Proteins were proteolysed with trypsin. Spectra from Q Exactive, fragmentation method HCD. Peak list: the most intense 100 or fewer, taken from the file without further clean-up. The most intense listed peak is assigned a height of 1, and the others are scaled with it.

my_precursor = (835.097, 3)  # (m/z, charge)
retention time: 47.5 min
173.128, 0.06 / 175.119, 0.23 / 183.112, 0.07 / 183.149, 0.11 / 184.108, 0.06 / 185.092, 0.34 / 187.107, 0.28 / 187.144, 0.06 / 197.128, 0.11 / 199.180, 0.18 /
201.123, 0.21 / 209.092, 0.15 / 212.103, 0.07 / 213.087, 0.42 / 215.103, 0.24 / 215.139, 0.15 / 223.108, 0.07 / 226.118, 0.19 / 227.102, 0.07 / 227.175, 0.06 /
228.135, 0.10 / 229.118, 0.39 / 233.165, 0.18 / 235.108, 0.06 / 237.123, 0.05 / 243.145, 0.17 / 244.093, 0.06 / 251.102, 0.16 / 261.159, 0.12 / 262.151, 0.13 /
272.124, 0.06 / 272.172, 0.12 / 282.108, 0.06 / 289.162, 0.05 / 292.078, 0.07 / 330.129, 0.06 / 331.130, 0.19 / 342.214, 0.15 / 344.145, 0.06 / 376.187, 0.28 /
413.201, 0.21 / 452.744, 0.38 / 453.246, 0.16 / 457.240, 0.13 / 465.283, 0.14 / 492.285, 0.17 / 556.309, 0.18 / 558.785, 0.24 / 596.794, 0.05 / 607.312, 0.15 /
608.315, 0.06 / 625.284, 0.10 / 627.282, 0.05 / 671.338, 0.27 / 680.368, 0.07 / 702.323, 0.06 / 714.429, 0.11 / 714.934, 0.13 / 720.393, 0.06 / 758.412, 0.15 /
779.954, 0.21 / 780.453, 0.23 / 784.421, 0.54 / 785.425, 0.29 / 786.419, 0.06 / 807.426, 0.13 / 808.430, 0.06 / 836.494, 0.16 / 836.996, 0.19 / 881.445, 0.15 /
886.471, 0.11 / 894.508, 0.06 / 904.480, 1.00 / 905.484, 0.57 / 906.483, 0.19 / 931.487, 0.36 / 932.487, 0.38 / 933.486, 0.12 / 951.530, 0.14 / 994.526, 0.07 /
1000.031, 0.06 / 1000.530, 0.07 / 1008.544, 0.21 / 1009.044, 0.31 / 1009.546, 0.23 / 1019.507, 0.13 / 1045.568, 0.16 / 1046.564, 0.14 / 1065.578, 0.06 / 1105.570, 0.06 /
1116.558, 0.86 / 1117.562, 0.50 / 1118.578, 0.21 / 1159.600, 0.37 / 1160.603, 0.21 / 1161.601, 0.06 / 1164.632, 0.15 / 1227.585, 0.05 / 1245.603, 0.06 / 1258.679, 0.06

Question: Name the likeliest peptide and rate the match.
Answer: NKVDVDLFIDVEPDPSLDMTLK (confidence 99%)

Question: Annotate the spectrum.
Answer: 226.118 (b2-17), 243.145 (b2), 330.129 (DVD internal), 342.214 (b3), 344.145 (DVE internal), 376.187 (DLF internal), 413.201 (DPSL internal), 452.744 (y8^2), 453.246 (y8^2 13C), 457.240 (b4), 492.285 (y4), 556.309 (b5), 558.785 (y10^2), 607.312 (y5), 608.315 (y5 13C), 625.284 (PDPSLD internal), 671.338 (b6), 720.393 (y6), 784.421 (b7), 785.425 (b7 13C), 807.426 (y7), 808.430 (y7 13C), 886.471 (y8-18), 904.480 (y8), 905.484 (y8 13C), 906.483 (y8 13C2), 931.487 (b8), 932.487 (b8 13C), 933.486 (b8 13C2), 1019.507 (y9), 1116.558 (y10), 1117.562 (y10 13C), 1159.600 (b10), 1160.603 (b10 13C), 1161.601 (b10 13C2), 1227.585 (y11-18), 1245.603 (y11)

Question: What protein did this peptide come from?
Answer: Aldehyde-alcohol dehydrogenase (adhE, A0AAW4MWR8, Catenibacterium mitsuokai), residues 523 to 544 (other genes whose proteins hold it: 1).

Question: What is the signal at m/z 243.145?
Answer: The peak at m/z 243.145 is the ion b2, which here means the first 2 residues (NK), charge 1+.

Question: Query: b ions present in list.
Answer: b2, b3, b4, b5, b6, b7, b8 and b10.

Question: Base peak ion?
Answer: m/z 904.480 is assigned as y8, that is, the last 8 residues (PSLDMTLK), charge 1+.